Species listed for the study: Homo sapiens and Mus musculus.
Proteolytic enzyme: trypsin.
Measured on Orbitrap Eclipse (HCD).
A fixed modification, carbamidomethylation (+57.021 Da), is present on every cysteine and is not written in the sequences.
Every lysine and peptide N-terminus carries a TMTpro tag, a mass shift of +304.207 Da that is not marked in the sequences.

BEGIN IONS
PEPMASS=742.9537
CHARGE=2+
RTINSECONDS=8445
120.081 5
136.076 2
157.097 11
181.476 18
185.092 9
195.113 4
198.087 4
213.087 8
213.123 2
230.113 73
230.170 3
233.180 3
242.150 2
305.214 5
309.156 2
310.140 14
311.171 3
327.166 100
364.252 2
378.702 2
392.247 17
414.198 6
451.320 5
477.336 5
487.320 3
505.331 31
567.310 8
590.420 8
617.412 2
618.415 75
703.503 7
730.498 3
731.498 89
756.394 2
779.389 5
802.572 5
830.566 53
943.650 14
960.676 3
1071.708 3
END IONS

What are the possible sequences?
1. SLLLVLQSPPN, confident

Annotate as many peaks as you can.
- y2, 230.113
- y3, 327.166
- y4, 414.198
- b1, 392.247
- b2, 505.331
- b3, 618.415
- b4, 731.498
- b5, 830.566
- b6, 943.650
- b7, 1071.708
- y2-NH3, 213.087
- y3-H2O, 309.156
- y3-NH3, 310.140
- b2-H2O, 487.320
- a1, 364.252
- a2, 477.336
- a3, 590.420
- a4, 703.503
- a5, 802.572
- internal-SP-CO, 157.097
- internal-SP, 185.092
- internal-PP, 195.113
- internal-LQ, 242.150
- intact tag, 305.214